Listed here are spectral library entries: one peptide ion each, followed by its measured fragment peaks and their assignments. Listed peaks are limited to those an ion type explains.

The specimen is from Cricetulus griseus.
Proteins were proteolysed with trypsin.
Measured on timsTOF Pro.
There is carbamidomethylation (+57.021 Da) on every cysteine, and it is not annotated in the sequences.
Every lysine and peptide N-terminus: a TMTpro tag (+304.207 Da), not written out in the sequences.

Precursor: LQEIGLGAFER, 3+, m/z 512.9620
120.082, 9999 (imm F); 158.095, 1202 (y1-NH3); 175.120, 1706 (y1);
286.149, 224 (y2-H2O); 341.216, 593 (int IGLG); 390.305, 946 (a1);
418.300, 2036 (b1); 522.265, 592 (y4); 546.356, 2942 (b2);
579.286, 1706 (y5); 675.397, 2602 (b3); 692.373, 227 (y6);
732.362, 288 (y7-NH3); 749.399, 1706 (y7); 845.518, 412 (b5)
Confidence: very high, 99%

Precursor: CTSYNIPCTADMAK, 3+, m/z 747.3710
136.077, 8181 (imm Y); 451.319, 2062 (y1); 522.355, 3192 (y2);
566.291, 969 (b2); 635.310, 824 (b3-H2O); 653.325, 5153 (b3);
653.394, 997 (y3); 676.241, 375 (int PCTADM); 768.420, 2971 (y4);
788.396, 867 (a4); 816.386, 3721 (b4); 839.459, 1476 (y5);
902.438, 1310 (a5); 930.431, 9999 (b5); 940.507, 2274 (y6);
1043.511, 4285 (b6); 1100.537, 355 (y7); 1179.570, 630 (y8-H2O);
1197.583, 3551 (y8)
Confidence: very high, 99%